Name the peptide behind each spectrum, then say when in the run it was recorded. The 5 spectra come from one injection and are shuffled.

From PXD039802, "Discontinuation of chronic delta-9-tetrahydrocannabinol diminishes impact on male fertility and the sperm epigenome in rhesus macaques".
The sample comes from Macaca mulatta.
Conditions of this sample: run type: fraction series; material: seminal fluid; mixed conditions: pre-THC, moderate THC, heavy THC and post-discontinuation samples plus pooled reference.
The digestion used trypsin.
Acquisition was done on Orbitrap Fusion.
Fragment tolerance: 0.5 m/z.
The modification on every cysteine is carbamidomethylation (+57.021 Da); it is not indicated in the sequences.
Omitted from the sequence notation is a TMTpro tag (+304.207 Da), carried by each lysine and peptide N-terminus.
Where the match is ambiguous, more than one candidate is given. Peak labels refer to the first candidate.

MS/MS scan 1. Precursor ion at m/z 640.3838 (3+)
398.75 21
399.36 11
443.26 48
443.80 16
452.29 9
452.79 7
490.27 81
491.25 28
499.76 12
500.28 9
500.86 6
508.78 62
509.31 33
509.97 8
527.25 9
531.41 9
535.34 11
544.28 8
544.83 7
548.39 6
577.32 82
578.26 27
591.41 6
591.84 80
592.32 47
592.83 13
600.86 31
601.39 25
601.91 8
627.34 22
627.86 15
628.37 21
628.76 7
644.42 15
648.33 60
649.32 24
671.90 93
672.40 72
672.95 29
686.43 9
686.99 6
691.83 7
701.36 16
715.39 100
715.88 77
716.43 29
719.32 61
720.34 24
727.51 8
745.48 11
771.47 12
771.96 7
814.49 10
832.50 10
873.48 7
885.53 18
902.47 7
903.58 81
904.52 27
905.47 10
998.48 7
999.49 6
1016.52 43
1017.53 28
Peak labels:
490.27 → y4
491.25 → y4 isotope
508.78 → y10(2+)
531.41 → b2
535.34 → b8-H2O(2+) or y11-H2O(2+)
577.32 → y5
578.26 → y5 isotope
591.84 → b9-H2O(2+)
600.86 → b9(2+)
644.42 → b3
648.33 → y6
649.32 → y6 isotope
671.90 → b11(2+)
701.36 → y7-H2O
715.39 → b12(2+)
719.32 → y7
720.34 → y7 isotope
727.51 → b4-H2O
745.48 → b4
814.49 → b5-H2O or y8-H2O
832.50 → y8 or b5
873.48 → b15(2+)
885.53 → b6-H2O
902.47 → y9-NH3
903.58 → b6
904.52 → b6 isotope
998.48 → y10-H2O
1016.52 → y10
1017.53 → y10 isotope
Top hit: LLLTSAPSLAASPAFR 99%
tR = 99.7 min

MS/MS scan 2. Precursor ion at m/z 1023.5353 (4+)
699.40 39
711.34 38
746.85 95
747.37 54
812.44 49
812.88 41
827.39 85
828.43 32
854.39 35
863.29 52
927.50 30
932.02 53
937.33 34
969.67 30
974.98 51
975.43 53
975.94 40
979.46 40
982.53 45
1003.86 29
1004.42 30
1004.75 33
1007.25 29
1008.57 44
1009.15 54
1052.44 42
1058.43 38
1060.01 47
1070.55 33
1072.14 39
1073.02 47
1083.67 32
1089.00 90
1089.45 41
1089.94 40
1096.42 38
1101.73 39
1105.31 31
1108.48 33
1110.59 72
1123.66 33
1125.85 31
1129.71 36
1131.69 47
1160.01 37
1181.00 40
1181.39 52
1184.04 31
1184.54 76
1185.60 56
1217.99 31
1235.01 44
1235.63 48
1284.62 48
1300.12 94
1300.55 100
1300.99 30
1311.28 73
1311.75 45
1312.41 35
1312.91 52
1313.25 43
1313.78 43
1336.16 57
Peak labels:
699.40 → y3
827.39 → y5
828.43 → y5 isotope
927.50 → b14-H2O(2+)
1052.44 → b7
1060.01 → y14(2+)
1070.55 → y7
1072.14 → b17(2+)
1110.59 → y15(2+)
1184.04 → y16(2+)
1284.62 → b9
1300.12 → y18(2+)
1300.55 → y9
Top hit: LTFGESLMTHAMTFTAVSEKDDQDGAFTK 99%
tR = 107.5 min

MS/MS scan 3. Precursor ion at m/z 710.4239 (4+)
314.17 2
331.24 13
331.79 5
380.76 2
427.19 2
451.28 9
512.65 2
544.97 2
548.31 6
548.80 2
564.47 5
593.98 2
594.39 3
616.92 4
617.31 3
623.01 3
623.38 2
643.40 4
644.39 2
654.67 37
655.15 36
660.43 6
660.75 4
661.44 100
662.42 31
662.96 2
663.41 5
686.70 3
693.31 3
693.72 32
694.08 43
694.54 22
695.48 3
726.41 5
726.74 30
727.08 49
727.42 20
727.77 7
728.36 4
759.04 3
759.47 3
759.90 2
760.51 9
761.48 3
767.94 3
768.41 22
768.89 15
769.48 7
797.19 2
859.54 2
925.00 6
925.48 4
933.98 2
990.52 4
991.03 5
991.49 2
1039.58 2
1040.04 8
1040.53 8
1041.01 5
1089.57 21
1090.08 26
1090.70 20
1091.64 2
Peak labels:
331.24 → y3(2+)
451.28 → y1
564.47 → y2
654.67 → b6(2+)
661.44 → y3
662.42 → y3 isotope
760.51 → y4
761.48 → y4 isotope
768.41 → b8(2+)
859.54 → y5
990.52 → b12(2+)
1040.04 → b13(2+)
1090.08 → b14(2+)
Top hit: TCPKPDDLPFSIVVPLK 99%
tR = 101.8 min

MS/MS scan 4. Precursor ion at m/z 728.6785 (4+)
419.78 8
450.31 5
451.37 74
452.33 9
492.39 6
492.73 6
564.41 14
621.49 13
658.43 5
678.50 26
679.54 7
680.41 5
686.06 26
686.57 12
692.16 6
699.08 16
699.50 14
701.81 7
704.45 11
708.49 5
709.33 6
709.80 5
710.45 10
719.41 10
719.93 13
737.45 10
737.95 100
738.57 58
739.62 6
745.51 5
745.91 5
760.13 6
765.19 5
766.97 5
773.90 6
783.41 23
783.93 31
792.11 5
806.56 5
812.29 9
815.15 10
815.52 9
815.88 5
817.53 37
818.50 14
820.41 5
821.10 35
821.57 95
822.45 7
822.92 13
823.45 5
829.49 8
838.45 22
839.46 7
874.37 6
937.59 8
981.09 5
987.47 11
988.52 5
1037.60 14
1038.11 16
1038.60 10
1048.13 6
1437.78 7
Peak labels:
419.78 → y5(2+)
451.37 → y1
452.33 → y1 isotope
564.41 → y2
621.49 → y3
678.50 → y4
679.54 → y4 isotope
699.08 → y15(3+)
704.45 → b4
710.45 → y12-H2O(2+)
719.41 → y12(2+)
737.95 → b8(2+)
817.53 → b5
818.50 → b5 isotope
820.41 → y5-H2O
821.10 → b10-H2O(2+)
838.45 → y5
839.46 → y5 isotope
937.59 → b13(2+)
981.09 → b14(2+)
1038.11 → b15(2+)
1038.60 → y7
1048.13 → y15(2+)
1437.78 → y12
Top hit: ITANLPQKPSGGTSICGGLK 99%
tR = 76.2 min

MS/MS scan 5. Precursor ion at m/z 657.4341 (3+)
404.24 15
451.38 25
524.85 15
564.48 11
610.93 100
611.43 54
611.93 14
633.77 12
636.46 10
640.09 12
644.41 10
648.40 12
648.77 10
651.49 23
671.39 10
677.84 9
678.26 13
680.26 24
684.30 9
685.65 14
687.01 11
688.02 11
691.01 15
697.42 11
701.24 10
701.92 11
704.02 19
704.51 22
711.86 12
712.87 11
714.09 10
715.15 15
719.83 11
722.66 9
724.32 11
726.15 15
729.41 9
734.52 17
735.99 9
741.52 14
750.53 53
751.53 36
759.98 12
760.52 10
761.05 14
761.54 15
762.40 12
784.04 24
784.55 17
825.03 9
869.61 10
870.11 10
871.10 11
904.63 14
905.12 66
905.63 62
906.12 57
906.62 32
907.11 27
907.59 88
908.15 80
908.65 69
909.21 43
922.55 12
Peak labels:
404.24 → b1
451.38 → y1
564.48 → y2
610.93 → b6(2+)
651.49 → y3
678.26 → y7(2+)
704.02 → b8(2+)
734.52 → y8(2+)
750.53 → y4
760.52 → b9(2+)
784.04 → y9(2+)
922.55 → y6
Top hit: VVLKGDVSLK 99%
tR = 72.9 min